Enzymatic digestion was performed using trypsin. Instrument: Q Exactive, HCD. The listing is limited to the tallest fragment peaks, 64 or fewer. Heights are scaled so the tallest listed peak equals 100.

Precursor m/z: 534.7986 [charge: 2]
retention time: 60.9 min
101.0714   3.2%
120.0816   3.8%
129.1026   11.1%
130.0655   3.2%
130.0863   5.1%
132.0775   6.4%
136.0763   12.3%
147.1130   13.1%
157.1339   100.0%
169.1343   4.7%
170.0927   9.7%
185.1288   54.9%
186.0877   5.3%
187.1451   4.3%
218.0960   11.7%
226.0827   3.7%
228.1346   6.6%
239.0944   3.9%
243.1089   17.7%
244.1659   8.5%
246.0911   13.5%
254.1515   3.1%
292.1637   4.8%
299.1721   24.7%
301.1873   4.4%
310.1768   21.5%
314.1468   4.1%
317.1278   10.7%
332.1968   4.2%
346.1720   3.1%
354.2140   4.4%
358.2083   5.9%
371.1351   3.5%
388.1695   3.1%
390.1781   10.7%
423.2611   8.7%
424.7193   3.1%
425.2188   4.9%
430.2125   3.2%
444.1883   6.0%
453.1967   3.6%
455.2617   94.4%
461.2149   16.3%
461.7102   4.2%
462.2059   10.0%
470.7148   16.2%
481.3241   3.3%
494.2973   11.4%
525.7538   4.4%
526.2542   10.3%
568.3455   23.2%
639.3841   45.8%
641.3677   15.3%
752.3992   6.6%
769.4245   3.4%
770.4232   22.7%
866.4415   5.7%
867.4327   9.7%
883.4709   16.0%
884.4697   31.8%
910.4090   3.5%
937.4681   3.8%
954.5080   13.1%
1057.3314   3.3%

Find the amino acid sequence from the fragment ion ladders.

The precursor m/z of 534.7986 at charge 2+ translates to a neutral mass of 1067.583 Da.

y fragments, read from the C-terminus, starting with one water and one proton (19.018):
y1 147.1130: +128.0952 = K
y2 244.1659: +97.0529 = P
y3 301.1873: +57.0214 = G
y4 358.2083: +57.0210 = G
y5 455.2617: +97.0534 = P
y6 568.3455: +113.0838 = L/I
y7 639.3841: +71.0386 = A
y8 770.4232: +131.0391 = M
y9 884.4697: +114.0465 = N
Subtracting the last y ion from MH+: 184.12 = a mass that would fit A + L/I

b ladder, starting at 1.007 for a proton, read from the N-terminus:
b2 185.1288: +184.1215 = a mass that would fit A + L/I
b3 299.1721: +114.0433 = N
b4 430.2125: +131.0404 = M

Sequence with mass gaps: [184.1215 Da]NMALPGGPK. L stands for leucine or isoleucine, which have the same mass.

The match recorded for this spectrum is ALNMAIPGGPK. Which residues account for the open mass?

184.1215 Da is AL, whose residues add up to 184.121.
The whole peptide comes to 1067.580 Da, against 1067.583 measured.

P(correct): 0.99
Fragment matches: y1-H2O (129.10) | y1-NH3 (130.09) | y1 (147.11) | a2 (157.13) | b2 (185.13) | int. NM-CO (218.10) | y5++ (228.13) | y2 (244.17) | int. NM (246.09) | b3 (299.17) | y3 (301.19) | int. NMA (317.13) | y4 (358.21) | b4 (430.21) | y5 (455.26) | y6 (568.35) | y7 (639.38) | y8 (770.42) | y9-NH3 (867.43) | y9 (884.47)